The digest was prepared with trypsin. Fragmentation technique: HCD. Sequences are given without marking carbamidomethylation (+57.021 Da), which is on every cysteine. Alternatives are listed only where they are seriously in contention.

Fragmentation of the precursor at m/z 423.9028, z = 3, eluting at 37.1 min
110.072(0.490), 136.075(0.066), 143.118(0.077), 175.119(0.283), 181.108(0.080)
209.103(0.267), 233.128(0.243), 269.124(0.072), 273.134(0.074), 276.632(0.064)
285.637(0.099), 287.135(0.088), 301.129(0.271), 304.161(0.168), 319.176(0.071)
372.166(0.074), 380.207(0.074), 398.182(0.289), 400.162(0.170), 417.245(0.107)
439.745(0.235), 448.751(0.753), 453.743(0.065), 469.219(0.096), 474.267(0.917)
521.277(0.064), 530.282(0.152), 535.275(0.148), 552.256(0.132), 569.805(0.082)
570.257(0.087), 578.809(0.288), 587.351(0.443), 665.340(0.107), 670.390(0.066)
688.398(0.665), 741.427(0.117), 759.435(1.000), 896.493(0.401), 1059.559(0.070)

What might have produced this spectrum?
#1 LPYHATLGIQ(deam)R - 99%

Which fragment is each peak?
110.072 H immonium, 136.075 Y immonium, 175.119 y1+, 181.108 int. HA-CO, 209.103 int. HA, 273.134 int. YH-CO, 287.135 y2-NH3+, 301.129 int. YH, 304.161 y2+, 372.166 int. YHA, 398.182 int. PYH, 417.245 y3+, 439.745 y8-H2O++, 448.751 y8++, 469.219 int. PYHA, 474.267 y4+, 521.277 y9-H2O++, 530.282 y9++, 569.805 y10-H2O++, 578.809 y10++, 587.351 y5+, 665.340 b6-H2O+, 670.390 y6-H2O+, 688.398 y6+, 741.427 y7-H2O+, 759.435 y7+, 896.493 y8+, 1059.559 y9+

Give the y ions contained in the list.
y1, y2, y3, y4, y5, y6, y7, y8, y9 and y10.

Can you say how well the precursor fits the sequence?
Calculation gives m/z 423.9032, hence an error of -0.9 ppm.